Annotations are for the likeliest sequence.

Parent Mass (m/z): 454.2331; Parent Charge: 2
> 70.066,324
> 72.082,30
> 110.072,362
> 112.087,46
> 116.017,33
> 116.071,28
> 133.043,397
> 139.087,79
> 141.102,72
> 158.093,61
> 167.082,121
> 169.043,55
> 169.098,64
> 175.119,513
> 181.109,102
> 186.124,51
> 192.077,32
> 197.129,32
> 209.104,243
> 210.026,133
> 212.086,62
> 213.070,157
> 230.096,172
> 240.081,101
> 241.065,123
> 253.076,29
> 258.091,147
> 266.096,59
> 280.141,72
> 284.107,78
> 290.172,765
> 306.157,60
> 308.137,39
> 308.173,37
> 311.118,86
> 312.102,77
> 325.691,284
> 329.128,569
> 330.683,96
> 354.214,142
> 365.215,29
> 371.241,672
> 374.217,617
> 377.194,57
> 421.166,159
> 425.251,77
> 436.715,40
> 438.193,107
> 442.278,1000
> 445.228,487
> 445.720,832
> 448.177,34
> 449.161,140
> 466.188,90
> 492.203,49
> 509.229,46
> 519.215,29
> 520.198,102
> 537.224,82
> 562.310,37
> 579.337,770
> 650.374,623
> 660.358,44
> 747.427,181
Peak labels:
175.119,y1+
371.241,y3+
442.278,y4+
579.337,y5+
290.172,y5++
650.374,y6+
325.691,y6++
747.427,y7+
374.217,y7++
258.091,b2+
329.128,b3+
466.188,b4+
537.224,b5+
158.093,y1-NH3+
354.214,y3-NH3+
425.251,y4-NH3+
562.310,y5-NH3+
240.081,b2-H2O+
311.118,b3-H2O+
448.177,b4-H2O+
519.215,b5-H2O+
133.043,a1+
230.096,a2+
438.193,a4+
509.229,a5+
445.228,p-H2O++
445.720,p-NH3++
141.102,internal-PA-CO
169.098,internal-PA
181.109,internal-AH-CO
197.129,internal-PV
209.104,internal-AH
280.141,internal-AHA
306.157,internal-PAH
377.194,internal-PAHA
70.066,imm. P
72.082,imm. V
110.072,imm. H
112.087,imm. R-NH3
Best candidate: C(+57.02)PAHAPVR
Conf.: very high, 99%
Competing matches: none
Modifications: carbamidomethylation on C1
Elemental formula: C38H62N14O10S
Calculated monoisotopic mass: 906.4494 Da
Mass error: +2.5 ppm
Matched intensity: 85%
Protein: Plastocyanin-like domain-containing protein (NITINOP_0723, A0A0S4KVS0)
Location: 105-112
Species: Candidatus Nitrospira
Order not fixed by the main ion series: P6-V7

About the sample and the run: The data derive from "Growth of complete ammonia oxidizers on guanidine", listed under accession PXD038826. The sample under study is from Candidatus Nitrospira inopinata. Cleavage enzyme: trypsin. Instrument: Q Exactive HF; fragmentation: HCD.